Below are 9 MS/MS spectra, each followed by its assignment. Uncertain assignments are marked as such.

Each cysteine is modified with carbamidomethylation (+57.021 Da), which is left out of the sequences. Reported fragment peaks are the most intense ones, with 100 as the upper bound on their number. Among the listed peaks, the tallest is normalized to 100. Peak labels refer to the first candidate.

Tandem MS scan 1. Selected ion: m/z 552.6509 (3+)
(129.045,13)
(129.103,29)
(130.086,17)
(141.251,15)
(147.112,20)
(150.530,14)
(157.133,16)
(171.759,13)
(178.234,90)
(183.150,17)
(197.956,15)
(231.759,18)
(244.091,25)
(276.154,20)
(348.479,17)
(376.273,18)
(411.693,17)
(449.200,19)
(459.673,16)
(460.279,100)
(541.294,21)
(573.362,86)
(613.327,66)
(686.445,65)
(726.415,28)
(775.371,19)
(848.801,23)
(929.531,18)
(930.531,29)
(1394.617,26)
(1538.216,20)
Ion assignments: 147.112 y1 +K | 276.154 y2 +E | 460.279 y4 +AL | 573.362 y5 +L | 686.445 y6 +L | 929.531 y8 +DQ | 613.327 b6 | 726.415 b7 +I | 129.103 y1-H2O | 130.086 y1-NH3 | 244.091 int. DQ | 930.531 y8 13C
Sequences that fit:
1. GKVQEAIDQLLALEK at M+1: 99%
Monoisotopic mass: 1653.9301 Da
Species: Trichoplusia ni
Order not fixed by the main ion series: G1-A6, D8-Q9, A12-L13

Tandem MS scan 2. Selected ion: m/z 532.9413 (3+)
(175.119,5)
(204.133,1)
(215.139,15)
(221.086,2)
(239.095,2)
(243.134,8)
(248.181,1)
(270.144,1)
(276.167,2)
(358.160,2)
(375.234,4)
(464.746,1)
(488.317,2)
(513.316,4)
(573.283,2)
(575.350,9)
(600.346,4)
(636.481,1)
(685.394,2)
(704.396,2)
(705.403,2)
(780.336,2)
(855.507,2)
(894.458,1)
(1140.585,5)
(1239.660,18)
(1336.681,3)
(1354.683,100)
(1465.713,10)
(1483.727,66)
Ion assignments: 175.119 y1 +R | 276.167 y2 +T | 375.234 y3 +V | 488.317 y4 +L | 575.350 y5 +S | 704.396 y6 +E | 1140.585 y10 | 1239.660 y11 +V | 1354.683 y12 +D | 1483.727 y13 +E | 243.134 b2 +LE | 358.160 b3 +D | 780.336 b7 | 1336.681 y12-H2O | 1465.713 y13-H2O | 215.139 a2
Sequences that fit:
1. LEDVTEALESLVTR with a sodium ion in place of a proton (+21.982 Da); the site is not settled: 90%
Species: Trichoplusia ni

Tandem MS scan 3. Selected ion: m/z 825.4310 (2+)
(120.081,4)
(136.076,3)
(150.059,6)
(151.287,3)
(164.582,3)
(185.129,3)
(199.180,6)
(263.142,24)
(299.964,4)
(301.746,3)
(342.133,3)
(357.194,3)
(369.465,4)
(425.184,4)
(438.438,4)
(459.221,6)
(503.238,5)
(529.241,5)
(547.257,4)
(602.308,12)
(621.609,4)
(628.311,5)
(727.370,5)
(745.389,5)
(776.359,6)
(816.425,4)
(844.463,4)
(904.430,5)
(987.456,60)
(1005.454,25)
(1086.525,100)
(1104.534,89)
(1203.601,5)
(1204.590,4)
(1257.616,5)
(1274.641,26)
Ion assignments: 150.059 y1 +M | 263.142 y2 +L | 459.221 b5 | 776.359 b8 +PGY | 1104.534 b12 | 1203.601 b13 +V | 1274.641 b14 +A | 987.456 b11-H2O | 1086.525 b12-H2O | 1257.616 b14-NH3 | 816.425 prec-H2O²⁺ | 185.129 int. AL | 136.076 Y immonium
Sequences that fit:
1. VSGTNPGYGATVVALLM: 99%
Monoisotopic mass: 1648.8494 Da
Precursor error: -1.2 ppm
Species: Trichoplusia ni
Specificity: one end was not made by the enzyme
Order not fixed by the main ion series: V1-N5, P6-Y8, G9-V12

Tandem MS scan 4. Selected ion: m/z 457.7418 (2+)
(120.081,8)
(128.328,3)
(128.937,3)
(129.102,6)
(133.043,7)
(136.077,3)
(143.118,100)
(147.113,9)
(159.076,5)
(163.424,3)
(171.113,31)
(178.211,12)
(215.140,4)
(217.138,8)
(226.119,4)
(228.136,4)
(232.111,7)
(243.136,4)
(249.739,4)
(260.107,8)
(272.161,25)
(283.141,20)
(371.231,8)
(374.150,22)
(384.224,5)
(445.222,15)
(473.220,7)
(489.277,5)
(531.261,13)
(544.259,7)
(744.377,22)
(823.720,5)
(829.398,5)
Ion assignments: 159.076 y2 +S(-h2o)A | 272.161 y3 +L | 371.231 y4 +V | 531.261 y5 +C | 744.377 y8 +GGV | 171.113 b2 +AV | 228.136 b3 +G | 384.224 b5 +GV | 544.259 b6 +C | 143.118 a2 | 232.111 int. VC-CO | 260.107 int. VC | 374.150 int. GGVC | 133.043 C(cam) immonium
Sequences that fit:
1. AVGGVCVLS(-h2o)A: 85%
2. other: 15%
Monoisotopic mass: 913.4691 Da
Precursor error: -0.1 ppm
Species: Trichoplusia ni
Order not fixed by the main ion series: A1-V2, G4-V5, S9-A10

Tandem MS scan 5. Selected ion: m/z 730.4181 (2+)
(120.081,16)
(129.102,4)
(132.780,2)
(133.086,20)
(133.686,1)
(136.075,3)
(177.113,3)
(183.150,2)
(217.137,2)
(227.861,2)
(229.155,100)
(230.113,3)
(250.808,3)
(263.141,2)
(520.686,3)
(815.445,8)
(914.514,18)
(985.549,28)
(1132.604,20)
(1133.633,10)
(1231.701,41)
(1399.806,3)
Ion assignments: 229.155 y2 +PI | 815.445 b8 | 914.514 b9 +V | 985.549 b10 +A | 1132.604 b11 +F | 1231.701 b12 +V | 120.081 F immonium | 136.075 Y immonium
Sequences that fit:
1. KIGYNPAAVAFVPI: 90%
Monoisotopic mass: 1458.8235 Da
Precursor error: -1.3 ppm
Specificity: one end was not made by the enzyme
Order not fixed by the main ion series: K1-A8, P13-I14

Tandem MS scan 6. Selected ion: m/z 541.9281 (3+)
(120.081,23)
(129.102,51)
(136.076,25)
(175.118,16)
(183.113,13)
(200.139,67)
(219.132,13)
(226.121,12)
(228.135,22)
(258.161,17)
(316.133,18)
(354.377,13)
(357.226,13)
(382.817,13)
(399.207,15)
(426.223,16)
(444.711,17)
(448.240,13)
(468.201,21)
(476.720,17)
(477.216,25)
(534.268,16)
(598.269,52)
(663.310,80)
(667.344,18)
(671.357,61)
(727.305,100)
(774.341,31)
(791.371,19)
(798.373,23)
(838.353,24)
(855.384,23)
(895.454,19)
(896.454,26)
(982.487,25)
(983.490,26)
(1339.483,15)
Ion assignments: 175.118 y1 +R | 598.269 y4 +FM(ox)E | 727.305 y5 +E | 476.720 y7²⁺ +PQ | 228.135 b2 +NL | 671.357 b6 | 896.454 b8 +PQ | 534.268 y4-CH4SO | 663.310 y5-CH4SO | 791.371 y6-CH4SO | 838.353 y6-NH3 | 444.711 y7-CH4SO²⁺ | 468.201 y7-NH3²⁺ | 200.139 a2 | 226.121 int. PQ | 316.133 int. PMS | 120.081 F immonium
Sequences that fit:
1. NLKPMSPQEFM(ox)ER at M+1: 80%
2. other: 20%

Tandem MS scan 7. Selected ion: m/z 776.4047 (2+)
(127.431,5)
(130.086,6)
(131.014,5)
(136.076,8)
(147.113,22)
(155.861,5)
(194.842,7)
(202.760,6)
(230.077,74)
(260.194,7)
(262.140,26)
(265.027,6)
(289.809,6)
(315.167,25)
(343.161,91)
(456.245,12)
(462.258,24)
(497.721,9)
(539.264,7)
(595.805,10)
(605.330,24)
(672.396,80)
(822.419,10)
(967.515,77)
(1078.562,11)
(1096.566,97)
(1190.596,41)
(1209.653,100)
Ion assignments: 147.113 y1 +K | 262.140 y2 +D | 462.258 y4 +TV | 672.396 y6 +PI | 967.515 y9 +GTH | 1096.566 y10 +E | 1209.653 y11 +L | 605.330 y11²⁺ | 230.077 b2 +(carb)-DA | 343.161 b3 +I | 456.245 b4 +L | 130.086 y1-NH3 | 1078.562 y10-H2O | 315.167 a3
Sequences that fit:
1. (carb)-DAILEGTHPITVDK: 90%
Monoisotopic mass: 1550.7940 Da
Precursor error: +0.5 ppm
Species: Trichoplusia ni
Order not fixed by the main ion series: D1-A2, G6-H8, P9-I10, T11-V12

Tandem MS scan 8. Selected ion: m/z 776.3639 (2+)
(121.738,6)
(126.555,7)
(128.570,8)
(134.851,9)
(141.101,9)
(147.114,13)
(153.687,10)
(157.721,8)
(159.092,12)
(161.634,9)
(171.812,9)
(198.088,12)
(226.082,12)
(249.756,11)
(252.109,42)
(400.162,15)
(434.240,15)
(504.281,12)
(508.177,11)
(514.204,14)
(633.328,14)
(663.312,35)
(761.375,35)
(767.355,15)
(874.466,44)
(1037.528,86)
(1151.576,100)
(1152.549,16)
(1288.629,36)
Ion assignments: 504.281 y4 | 633.328 y5 +E | 761.375 y6 +Q | 874.466 y7 +L | 1037.528 y8 +Y | 1151.576 y9 +N | 1288.629 y10 +H | 400.162 b3 +FDH | 514.204 b4 +N | 767.355 prec-NH3²⁺ | 252.109 int. HN
Sequences that fit:
1. FDHNYLQEELSR at M+1: 99%
Monoisotopic mass: 1549.7161 Da
Species: Trichoplusia ni
Order not fixed by the main ion series: F1-D2, E9-R12

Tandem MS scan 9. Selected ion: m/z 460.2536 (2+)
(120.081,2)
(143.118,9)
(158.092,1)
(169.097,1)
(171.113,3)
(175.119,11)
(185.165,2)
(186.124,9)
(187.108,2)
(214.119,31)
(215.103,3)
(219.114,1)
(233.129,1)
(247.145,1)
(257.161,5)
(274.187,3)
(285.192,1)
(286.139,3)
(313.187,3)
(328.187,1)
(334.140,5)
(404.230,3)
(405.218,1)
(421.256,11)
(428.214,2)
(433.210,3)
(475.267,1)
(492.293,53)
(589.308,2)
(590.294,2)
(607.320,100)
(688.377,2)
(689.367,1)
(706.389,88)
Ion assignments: 175.119 y1 +R | 274.187 y2 +V | 421.256 y3 +F | 492.293 y4 +A | 607.320 y5 +D | 706.389 y6 +V | 214.119 b2 +(carb)-GI | 313.187 b3 +V | 428.214 b4 +D | 158.092 y1-NH3 | 257.161 y2-NH3 | 404.230 y3-NH3 | 475.267 y4-NH3 | 589.308 y5-H2O | 590.294 y5-NH3 | 688.377 y6-H2O | 689.367 y6-NH3 | 186.124 a2 | 285.192 a3 | 187.108 int. VD-CO | 215.103 int. VD | 219.114 int. AF | 247.145 int. FV | 286.139 int. VDA | 328.187 int. IVD | 334.140 int. DAF | 433.210 int. VDAF | 120.081 F immonium
Sequences that fit:
1. (carb)-GIVDAFVR: 85%
2. other: 15%
Monoisotopic mass: 918.4923 Da
Precursor error: +0.4 ppm
Order not fixed by the main ion series: G1-I2

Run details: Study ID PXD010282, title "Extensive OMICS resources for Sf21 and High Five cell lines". The study covers Spodoptera frugiperda and Trichoplusia ni. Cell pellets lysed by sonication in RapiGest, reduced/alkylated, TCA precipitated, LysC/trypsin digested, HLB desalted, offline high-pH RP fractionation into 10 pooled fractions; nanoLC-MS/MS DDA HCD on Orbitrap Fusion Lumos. Proteolysis: trypsin. Multiply charged fragments may be listed at their singly charged m/z, since the data were charge-deconvoluted.